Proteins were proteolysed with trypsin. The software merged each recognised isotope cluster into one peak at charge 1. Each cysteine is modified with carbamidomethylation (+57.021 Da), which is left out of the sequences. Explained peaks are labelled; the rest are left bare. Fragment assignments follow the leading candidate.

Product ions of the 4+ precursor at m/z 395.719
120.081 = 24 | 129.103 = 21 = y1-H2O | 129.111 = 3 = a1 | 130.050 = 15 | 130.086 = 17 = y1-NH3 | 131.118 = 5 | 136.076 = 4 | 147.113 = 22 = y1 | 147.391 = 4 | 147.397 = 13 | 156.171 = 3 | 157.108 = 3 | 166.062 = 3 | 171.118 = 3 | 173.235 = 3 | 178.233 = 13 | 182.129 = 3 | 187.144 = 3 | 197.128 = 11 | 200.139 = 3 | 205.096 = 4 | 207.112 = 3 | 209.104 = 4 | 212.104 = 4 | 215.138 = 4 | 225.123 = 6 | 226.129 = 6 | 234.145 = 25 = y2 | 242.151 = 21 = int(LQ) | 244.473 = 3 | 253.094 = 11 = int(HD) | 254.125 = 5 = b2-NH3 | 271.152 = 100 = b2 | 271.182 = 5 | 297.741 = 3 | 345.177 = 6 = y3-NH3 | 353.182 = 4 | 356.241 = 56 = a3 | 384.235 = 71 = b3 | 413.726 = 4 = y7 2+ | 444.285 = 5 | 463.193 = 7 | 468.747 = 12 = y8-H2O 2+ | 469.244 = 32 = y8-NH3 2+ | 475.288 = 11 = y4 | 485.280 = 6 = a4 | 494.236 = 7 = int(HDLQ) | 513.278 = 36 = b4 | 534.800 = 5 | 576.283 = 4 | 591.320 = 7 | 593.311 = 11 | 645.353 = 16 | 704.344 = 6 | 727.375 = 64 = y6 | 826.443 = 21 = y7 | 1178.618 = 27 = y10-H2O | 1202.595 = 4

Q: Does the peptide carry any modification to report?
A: Nope.

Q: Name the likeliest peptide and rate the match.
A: {"RNLELQVHDLQSK": "secure, 99%"}

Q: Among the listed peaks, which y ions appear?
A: y1, y2, y4, y6 and y7.